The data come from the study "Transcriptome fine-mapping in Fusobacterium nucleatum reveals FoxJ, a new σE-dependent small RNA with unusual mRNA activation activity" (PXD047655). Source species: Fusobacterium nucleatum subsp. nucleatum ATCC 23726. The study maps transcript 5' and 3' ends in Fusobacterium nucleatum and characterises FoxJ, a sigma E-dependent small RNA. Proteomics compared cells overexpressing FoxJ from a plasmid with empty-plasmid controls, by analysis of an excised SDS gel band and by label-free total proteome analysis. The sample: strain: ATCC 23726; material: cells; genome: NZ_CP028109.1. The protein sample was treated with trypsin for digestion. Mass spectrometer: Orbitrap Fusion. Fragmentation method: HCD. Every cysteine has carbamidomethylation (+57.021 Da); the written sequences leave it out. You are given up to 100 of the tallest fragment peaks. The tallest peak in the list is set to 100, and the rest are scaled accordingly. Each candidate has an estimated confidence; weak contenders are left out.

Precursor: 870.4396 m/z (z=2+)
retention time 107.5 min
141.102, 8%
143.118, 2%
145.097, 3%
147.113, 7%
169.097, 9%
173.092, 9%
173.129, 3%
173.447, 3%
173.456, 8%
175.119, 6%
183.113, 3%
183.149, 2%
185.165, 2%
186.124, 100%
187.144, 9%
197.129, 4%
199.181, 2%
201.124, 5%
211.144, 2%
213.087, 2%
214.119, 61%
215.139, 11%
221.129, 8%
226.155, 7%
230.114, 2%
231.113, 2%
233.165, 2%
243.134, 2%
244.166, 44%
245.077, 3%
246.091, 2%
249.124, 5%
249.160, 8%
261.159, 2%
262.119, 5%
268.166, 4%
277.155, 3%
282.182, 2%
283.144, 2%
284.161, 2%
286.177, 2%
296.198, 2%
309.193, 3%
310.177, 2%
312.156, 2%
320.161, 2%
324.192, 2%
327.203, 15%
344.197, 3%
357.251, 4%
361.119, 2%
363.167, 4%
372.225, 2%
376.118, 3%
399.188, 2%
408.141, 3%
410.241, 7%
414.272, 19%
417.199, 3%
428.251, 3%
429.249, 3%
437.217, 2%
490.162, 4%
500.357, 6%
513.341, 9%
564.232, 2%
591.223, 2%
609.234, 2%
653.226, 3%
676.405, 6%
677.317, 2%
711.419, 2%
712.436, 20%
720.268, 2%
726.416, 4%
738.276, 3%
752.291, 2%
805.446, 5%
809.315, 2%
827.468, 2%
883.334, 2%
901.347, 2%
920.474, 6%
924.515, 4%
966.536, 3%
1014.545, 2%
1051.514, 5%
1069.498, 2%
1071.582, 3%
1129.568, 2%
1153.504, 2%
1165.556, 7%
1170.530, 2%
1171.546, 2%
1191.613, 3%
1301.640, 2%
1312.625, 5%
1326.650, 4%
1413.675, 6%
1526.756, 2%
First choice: NVITFNMDEYVGLPK
Match confidence: almost certain
Chemical formula: C79H122N18O24S
Mass error: +2.7 ppm
Cleavages seen: 13 of 14
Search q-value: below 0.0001
From protein: Glucosamine-6-phosphate deaminase (nagB, Q8REG1)
Residues: 64-78
Species: Fusobacterium nucleatum
Neutral mass: 1738.865 Da
Ions assigned: 147.113 -> y1; 183.149 -> LP-28 internal; 186.124 -> a2; 187.144 -> IT-28 internal; 197.129 -> IT-18 internal; 211.144 -> LP internal; 214.119 -> b2; 215.139 -> IT internal; 221.129 -> TF-28 internal; 226.155 -> y2-18; 231.113 -> TF-18 internal; 244.166 -> y2; 245.077 -> DE internal; 246.091 -> NM internal; 249.124 -> TF internal; 262.119 -> FN internal; 268.166 -> GLP internal; 309.193 -> b3-18; 310.177 -> b3-17; 320.161 -> YVG internal; 327.203 -> b3; 357.251 -> y3; 361.119 -> NMD internal; 363.167 -> TFN internal; 376.118 -> MDE internal; 408.141 -> DEY internal; 410.241 -> b4-18; 414.272 -> y4; 428.251 -> b4; 490.162 -> NMDE internal; 513.341 -> y5; 676.405 -> y6; 805.446 -> y7; 920.474 -> y8; 1051.514 -> y9; 1165.556 -> y10; 1312.625 -> y11; 1413.675 -> y12; 1526.756 -> y13